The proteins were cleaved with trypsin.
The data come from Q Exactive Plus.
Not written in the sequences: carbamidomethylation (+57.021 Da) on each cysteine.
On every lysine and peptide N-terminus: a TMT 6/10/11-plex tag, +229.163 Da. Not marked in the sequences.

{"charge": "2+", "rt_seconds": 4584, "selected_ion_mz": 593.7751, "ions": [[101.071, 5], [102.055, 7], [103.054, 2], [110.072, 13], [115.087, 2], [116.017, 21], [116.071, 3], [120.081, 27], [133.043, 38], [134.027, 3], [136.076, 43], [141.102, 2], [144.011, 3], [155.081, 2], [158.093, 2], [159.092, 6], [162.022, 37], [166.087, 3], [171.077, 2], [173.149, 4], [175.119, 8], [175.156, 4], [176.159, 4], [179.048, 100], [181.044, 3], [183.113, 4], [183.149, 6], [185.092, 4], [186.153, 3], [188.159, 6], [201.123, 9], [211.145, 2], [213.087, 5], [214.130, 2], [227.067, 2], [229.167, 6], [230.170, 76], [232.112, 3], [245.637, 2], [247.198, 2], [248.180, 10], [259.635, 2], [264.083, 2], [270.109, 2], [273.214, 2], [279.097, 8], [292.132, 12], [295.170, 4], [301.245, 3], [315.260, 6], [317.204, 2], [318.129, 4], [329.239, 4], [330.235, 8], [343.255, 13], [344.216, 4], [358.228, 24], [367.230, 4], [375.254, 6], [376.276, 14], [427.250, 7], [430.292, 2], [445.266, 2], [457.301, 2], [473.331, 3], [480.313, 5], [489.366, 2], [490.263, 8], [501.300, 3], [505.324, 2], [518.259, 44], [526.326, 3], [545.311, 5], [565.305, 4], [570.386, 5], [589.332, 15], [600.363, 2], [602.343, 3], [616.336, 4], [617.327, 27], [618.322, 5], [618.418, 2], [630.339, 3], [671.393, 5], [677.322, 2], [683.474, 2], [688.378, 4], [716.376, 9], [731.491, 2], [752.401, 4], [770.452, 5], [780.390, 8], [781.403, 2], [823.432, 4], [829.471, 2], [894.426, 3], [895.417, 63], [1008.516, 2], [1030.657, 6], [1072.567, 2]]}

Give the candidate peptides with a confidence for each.
QCVYDLC [98%]

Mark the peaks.
101.071 is imm. Q, 133.043 is imm. C(cam), 136.076 is imm. Y, 179.048 is y1, 230.170 is intact tag, 292.132 is y2, 330.235 is a1, 358.228 is b1, 490.263 is a2, 518.259 is b2, 589.332 is a3, 617.327 is b3, 780.390 is b4, 895.417 is b5